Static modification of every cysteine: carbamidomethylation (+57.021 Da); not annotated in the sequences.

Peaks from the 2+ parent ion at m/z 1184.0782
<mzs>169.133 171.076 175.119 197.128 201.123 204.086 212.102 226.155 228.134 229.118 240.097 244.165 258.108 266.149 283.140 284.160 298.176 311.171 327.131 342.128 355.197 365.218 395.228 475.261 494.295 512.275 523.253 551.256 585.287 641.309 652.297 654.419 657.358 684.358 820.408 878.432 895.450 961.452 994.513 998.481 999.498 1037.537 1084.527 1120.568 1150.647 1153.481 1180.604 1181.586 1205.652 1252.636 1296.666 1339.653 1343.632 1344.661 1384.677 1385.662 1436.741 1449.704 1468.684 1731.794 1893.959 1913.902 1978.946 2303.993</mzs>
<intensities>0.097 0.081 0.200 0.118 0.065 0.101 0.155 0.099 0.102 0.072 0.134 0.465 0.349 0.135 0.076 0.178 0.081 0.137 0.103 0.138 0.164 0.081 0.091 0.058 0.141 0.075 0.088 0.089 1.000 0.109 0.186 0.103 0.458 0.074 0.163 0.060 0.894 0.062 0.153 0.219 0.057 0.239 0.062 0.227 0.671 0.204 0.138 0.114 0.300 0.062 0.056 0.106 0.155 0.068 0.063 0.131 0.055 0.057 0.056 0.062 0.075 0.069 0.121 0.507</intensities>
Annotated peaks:
244.165 → y2
585.287 → y5
684.358 → y6
895.450 → y8
994.513 → y9
1180.604 → y11
1978.946 → y19
226.155 → y2-H2O
355.197 → y3-H2O
878.432 → y8-NH3
1449.704 → y14-H2O
1037.537 → y20-H2O++
171.076 → b2-H2O
258.108 → b3-H2O
266.149 → int. PVS-H2O
284.160 → int. PVS
298.176 → int. SIP
311.171 → int. VPN
342.128 → int. PDE
523.253 → int. PNVPD
641.309 → int. PVSVEE
652.297 → int. PNVPDE
Ranked matches: {"TSSIPVSVEESAGEVPNVPDEPK": "fairly high"}
Elemental formula: C101H163N25O40 | Precursor error: -3.0 ppm | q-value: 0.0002 | Precursor neutral mass: 2366.142 Da | Residues the ladder does not order: T1-I4, P5-A12, G13-E14, P16-N17, P19-E21, P22-K23

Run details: The sample originates from Schistosoma mansoni. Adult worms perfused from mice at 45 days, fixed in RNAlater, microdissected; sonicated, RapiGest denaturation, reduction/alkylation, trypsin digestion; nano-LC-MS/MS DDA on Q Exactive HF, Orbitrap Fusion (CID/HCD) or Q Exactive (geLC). Sample conditions: material: male head; time: adult, 45 days after mouse infection; sex: male. Proteins were cut into peptides with trypsin.